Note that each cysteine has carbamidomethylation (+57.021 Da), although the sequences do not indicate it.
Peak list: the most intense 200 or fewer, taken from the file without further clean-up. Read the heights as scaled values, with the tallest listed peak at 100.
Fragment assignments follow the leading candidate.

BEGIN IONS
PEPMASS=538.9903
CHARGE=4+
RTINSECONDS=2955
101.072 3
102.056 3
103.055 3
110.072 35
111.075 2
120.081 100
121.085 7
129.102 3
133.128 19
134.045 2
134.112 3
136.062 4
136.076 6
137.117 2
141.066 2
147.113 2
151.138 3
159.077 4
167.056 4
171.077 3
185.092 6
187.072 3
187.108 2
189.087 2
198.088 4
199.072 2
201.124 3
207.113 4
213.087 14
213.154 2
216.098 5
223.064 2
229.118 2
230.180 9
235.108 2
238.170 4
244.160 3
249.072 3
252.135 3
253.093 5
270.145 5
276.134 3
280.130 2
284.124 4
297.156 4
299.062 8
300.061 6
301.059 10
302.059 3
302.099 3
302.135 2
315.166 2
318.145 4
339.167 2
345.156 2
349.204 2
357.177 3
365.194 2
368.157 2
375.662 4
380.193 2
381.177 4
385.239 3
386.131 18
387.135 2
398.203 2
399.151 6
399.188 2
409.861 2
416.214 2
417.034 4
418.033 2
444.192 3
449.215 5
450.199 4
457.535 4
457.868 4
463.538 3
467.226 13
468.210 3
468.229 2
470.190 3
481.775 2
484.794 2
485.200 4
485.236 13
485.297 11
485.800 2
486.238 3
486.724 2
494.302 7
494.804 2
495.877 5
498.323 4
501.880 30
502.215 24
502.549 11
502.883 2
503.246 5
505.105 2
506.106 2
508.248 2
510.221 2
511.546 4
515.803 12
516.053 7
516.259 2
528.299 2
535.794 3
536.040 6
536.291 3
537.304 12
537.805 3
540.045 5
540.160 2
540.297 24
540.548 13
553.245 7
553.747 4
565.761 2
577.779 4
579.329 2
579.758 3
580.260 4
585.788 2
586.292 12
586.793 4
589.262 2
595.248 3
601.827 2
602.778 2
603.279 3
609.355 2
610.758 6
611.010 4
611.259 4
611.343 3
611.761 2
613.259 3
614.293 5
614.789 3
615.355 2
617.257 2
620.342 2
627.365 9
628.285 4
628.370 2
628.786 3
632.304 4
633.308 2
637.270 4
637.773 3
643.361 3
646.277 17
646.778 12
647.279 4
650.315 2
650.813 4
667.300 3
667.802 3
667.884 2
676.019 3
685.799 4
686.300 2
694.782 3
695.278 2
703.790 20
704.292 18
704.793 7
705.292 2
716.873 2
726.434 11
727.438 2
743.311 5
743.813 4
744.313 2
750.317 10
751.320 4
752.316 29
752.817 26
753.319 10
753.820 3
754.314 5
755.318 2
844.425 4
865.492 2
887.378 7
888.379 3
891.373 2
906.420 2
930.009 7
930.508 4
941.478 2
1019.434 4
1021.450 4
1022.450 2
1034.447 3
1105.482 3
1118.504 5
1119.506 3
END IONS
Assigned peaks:
134.045	y1 +D
249.072	y2 +D
386.131	y3 +H
485.200	y4 +V
613.259	y5 +Q
750.317	y6 +H
375.662	y6^2
887.378	y7 +H
444.192	y7^2
1034.447	y8 +F
1105.482	y9 +A
553.245	y9^2
610.758	y10^2 +D
646.277	y11^2 +A
703.790	y12^2 +D
752.316	y13^2 +P
501.880	y13^3
216.098	b2 +QS
315.166	b3 +V
416.214	b4 +T
503.246	b5 +S
650.315	b6 +F
595.248	y5-H2O
637.270	y11-H2O^2
694.782	y12-H2O^2
743.311	y13-H2O^2
198.088	b2-H2O
199.072	b2-NH3
297.156	b3-H2O
398.203	b4-H2O
399.188	b4-NH3
485.236	b5-H2O
632.304	b6-H2O
101.072	a1
159.077	internal DA-CO
171.077	internal TS-H2O
185.092	internal PD-CO
187.072	internal DA
187.108	internal SV
189.087	internal TS
201.124	internal VT
207.113	internal SF-CO
213.087	internal PD
235.108	internal SF
253.093	internal HD
284.124	internal PDA
302.099	internal DAD
365.194	internal HQV
399.151	internal PDAD
470.190	internal PDADA
617.257	internal PDADAF
110.072	Imm-H
120.081	Imm-F
111.075	Imm-H+i
121.085	Imm-F+i
387.135	y3+i
486.238	b5-H2O+i
502.215	y13^3+i
502.549	y13^3+2i
502.883	y13^3+3i
553.747	y9^2+i
611.259	y10^2+i
611.761	y10^2+2i
633.308	b6-H2O+i
637.773	y11-H2O^2+i
646.778	y11^2+i
647.279	y11^2+2i
695.278	y12-H2O^2+i
704.292	y12^2+i
704.793	y12^2+2i
705.292	y12^2+3i
743.813	y13-H2O^2+i
744.313	y13-H2O^2+2i
751.320	y6+i
752.817	y13^2+i
753.319	y13^2+2i
753.820	y13^2+3i
888.379	y7+i
Ranking:
#1 QSVTSFPDADAFHHQVHDD, 0.99
Modified residues: none | Formula: C93H129N27O33 | Monoisotopic mass: 2151.9246 Da | Precursor mass error: +3.5 ppm | Cleavages seen: 17 of 18 | Precursor neutral mass: 2151.932 Da

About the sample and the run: Biological source: Homo sapiens. The sample: strain: SH-SY5Y; material: cells; genotype: tetracycline-inducible TrkA expression, induced; treatment: NGF with and without cycloheximide, unstimulated control (SILAC mix); method: Q Exactive, triple SILAC labelling; extract: phosphopeptides, SCX fractionation and TiO2 enrichment; silac time points: 0 min, 120 min, 120 min with cycloheximide; fraction: SCX S09_S10_S11. Frag. method: HCD.